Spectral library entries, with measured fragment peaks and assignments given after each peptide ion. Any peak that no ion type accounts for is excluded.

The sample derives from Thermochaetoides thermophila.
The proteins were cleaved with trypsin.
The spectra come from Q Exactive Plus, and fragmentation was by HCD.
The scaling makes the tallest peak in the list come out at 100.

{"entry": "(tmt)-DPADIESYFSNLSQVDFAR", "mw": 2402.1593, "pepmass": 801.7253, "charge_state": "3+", "mz": [120.080,136.075,175.118,202.082,223.107,230.170,235.107,246.155,251.101,315.165,345.196,393.223,508.250,513.285,607.319,628.313,718.354,735.377,741.397,805.384,822.409,842.443,870.439,929.478,935.491,939.460,957.470,1032.506,1049.535,1092.538,1102.525,1119.537,1120.535,1136.566,1265.622,1266.610,1267.608,1283.637], "rel_int": [33,71,15,6,6,10,5,7,5,7,15,28,20,9,19,100,4,19,49,5,91,4,43,6,21,78,51,4,27,7,17,13,31,59,5,11,12,31], "assignment": ["imm F","imm Y","y(1)","internal-SN","internal-SY-CO","cleaved tag","internal-FS","y(2)","internal-SY","internal-SNL","b(1)","y(3)","y(4)","b(3)","y(5)","b(4)","y(6)-NH3","y(6)","b(5)","y(7)-NH3","y(7)","a(6)","b(6)","a(7)","y(8)","b(7)-H2O","b(7)","y(9)-NH3","y(9)","a(8)","b(8)-H2O","y(10)-NH3","b(8)","y(10)","y(11)-H2O","y(11)-NH3","b(9)","y(11)"]}
ID confidence: 99%